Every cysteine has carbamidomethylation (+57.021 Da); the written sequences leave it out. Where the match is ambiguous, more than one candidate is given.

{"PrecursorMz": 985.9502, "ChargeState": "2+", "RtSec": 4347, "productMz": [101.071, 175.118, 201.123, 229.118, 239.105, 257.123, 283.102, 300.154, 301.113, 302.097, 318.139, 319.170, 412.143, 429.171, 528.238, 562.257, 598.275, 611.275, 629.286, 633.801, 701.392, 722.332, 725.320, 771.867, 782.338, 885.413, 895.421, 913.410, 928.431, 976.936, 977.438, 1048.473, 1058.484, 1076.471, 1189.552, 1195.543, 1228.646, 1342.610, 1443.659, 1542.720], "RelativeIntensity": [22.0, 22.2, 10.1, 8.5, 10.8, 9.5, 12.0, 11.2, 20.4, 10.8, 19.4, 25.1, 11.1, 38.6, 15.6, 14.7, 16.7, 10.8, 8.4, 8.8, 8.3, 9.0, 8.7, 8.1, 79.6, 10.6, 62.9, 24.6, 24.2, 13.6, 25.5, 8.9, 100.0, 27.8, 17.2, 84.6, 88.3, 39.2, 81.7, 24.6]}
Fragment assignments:
y1: 175.12
y3: 319.17
y5: 562.26
y6: 725.32
y7: 782.34
y8: 895.42
y9: 1058.48
y10: 1195.54
y10++: 598.28
y11: 1342.61
y12: 1443.66
y12++: 722.33
y13: 1542.72
y13++: 771.87
y16++: 928.43
b3: 301.11
b4: 429.17
b5: 528.24
b6: 629.29
b8: 913.41
b9: 1076.47
b10: 1189.55
b3-H2O: 283.10
b4-NH3: 412.14
b6-H2O: 611.28
a8: 885.41
a9: 1048.47
prec-H2O++: 976.94
prec-NH3++: 977.44
internal VT: 201.12
internal QQ: 257.12
immonium Q: 101.07
Suggested sequence: DGQQVTFHYIGYNESGR (firm)
Modifications: none
Calculated mass: 1969.8919 Da
Error: -3.0 ppm
Intensity explained: 84%
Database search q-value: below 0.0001
Observed mass: 1969.886 Da
Residues the ladder does not order: G2-Q3, N13-E14, S15-G16

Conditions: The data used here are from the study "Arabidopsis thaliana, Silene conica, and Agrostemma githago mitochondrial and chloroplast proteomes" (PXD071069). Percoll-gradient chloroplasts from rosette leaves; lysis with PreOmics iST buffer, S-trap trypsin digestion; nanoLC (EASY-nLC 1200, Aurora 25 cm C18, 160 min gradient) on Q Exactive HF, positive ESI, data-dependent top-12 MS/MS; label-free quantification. Sample conditions: organism: Arabidopsis thaliana; strain: Col-0; material: purified chloroplasts from rosette leaves; time: about 9 weeks after sowing; medium: potting mix, short day (10 h light); extract: PreOmics iST lysis, S-trap tryptic digest. Digestion: trypsin. Recorded with HCD fragmentation (instrument: Q Exactive HF).